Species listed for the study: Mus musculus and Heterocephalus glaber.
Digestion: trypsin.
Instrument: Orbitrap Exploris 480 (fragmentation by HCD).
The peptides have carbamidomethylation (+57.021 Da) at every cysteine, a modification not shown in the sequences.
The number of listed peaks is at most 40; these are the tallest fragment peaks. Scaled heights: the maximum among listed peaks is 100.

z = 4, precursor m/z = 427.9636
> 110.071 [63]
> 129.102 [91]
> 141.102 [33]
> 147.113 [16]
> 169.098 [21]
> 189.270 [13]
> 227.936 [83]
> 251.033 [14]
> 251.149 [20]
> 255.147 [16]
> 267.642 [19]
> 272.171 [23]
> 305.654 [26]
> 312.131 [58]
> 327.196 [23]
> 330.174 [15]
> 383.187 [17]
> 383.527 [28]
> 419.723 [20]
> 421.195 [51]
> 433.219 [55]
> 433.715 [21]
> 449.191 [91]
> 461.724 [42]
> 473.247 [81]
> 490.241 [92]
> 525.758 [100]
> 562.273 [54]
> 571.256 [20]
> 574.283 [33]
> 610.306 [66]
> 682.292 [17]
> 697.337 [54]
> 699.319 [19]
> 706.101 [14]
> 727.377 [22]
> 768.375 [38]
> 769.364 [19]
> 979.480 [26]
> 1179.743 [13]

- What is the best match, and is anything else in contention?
  SSHHLPAGGPASHSNPR
Posterior probability: 0.99

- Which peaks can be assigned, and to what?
  272.171 y2 | 473.247 y4 | 610.306 y5 | 305.654 y5(2+) | 697.337 y6 | 768.375 y7 | 433.219 y8(2+) | 461.724 y9(2+) | 979.480 y10 | 490.241 y10(2+) | 525.758 y11(2+) | 574.283 y12(2+) | 383.187 y12(3+) | 312.131 b3 | 449.191 b4 | 562.273 b5 | 255.147 y2-17 | 769.364 b8-18 | 421.195 a4 | 141.102 int PA-28 | 169.098 int PA | 251.149 int HL | 110.071 Imm-H